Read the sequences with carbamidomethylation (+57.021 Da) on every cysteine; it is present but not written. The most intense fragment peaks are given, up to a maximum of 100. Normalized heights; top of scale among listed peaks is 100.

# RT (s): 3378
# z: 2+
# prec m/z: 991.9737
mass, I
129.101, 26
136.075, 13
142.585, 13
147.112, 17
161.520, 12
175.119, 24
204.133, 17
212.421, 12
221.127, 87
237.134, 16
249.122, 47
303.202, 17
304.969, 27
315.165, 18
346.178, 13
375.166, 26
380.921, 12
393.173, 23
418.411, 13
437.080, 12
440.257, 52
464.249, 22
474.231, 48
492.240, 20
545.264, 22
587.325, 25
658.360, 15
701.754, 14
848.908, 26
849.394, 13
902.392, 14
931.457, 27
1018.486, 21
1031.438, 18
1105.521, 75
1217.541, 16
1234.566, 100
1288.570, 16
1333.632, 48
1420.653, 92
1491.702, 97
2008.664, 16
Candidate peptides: {"TFSGVASVESSSGEAFHVGK": 0.99}
PTMs: none
Chemical formula: C86H131N23O31
Mass error: -2.7 ppm
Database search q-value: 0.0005
Termini: one end was not made by the enzyme
Residues whose order the peaks leave open: T1-F2, S3-G4, S12-E14
Marked peaks:
  147.112 y1+
  204.133 y2+
  303.202 y3+
  440.257 y4+
  587.325 y5+
  658.360 y6+
  931.457 y9+
  1018.486 y10+
  1105.521 y11+
  1234.566 y12+
  1333.632 y13+
  1420.653 y14+
  1491.702 y15+
  249.122 b2+
  393.173 b4+
  492.240 b5+
  129.101 y1-H2O+
  1217.541 y12-NH3+
  375.166 b4-H2O+
  474.231 b5-H2O+
  545.264 b6-H2O+
  221.127 a2+
  464.249 a5+
  237.134 internal HV
  315.165 internal SGVA

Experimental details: The material is from Mus musculus. Recorded for this sample: material: male germ cells; fraction: fraction 2. Proteins were cut into peptides with trypsin. The mass spectrometer used was Q Exactive HF, with HCD as the fragmentation method.